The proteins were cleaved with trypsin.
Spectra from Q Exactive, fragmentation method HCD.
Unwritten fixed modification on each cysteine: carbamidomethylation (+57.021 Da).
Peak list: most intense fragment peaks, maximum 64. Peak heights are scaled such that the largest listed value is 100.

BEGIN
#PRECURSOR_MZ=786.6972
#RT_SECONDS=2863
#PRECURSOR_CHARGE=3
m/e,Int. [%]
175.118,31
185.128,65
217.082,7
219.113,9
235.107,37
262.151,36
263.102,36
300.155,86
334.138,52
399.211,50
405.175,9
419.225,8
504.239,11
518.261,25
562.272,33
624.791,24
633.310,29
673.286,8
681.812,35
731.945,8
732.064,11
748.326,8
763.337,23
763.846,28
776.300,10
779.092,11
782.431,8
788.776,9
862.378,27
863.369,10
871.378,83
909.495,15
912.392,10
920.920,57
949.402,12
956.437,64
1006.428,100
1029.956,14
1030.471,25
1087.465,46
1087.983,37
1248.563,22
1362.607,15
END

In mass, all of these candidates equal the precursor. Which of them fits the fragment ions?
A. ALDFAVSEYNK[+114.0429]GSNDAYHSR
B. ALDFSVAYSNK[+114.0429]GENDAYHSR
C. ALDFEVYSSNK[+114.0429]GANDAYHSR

Chosen: A (ALDFAVSEYNK[+114.0429]GSNDAYHSR). Matched b and y ions: 22 for A, 13 for B and 12 for C.

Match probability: 99%
Peak annotations:
y1	175.118
b2	185.128
int(SE)	217.082
int(FA)	219.113
int(AY)	235.107
y2	262.151
int(DF)	263.102
b3	300.155
int(DFA)	334.138
y3	399.211
b5	518.261
y4	562.272
y10++	624.791
y5	633.310
y11-NH3++	673.286
y11++	681.812
y6	748.326
y12++	763.337
y7	862.378
y14++	871.378
y15-NH3++	912.392
y15++	920.920
y8	949.402
y16++	956.437
y9	1006.428
y17++	1029.956
y18++	1087.465
y10	1248.563
y11	1362.607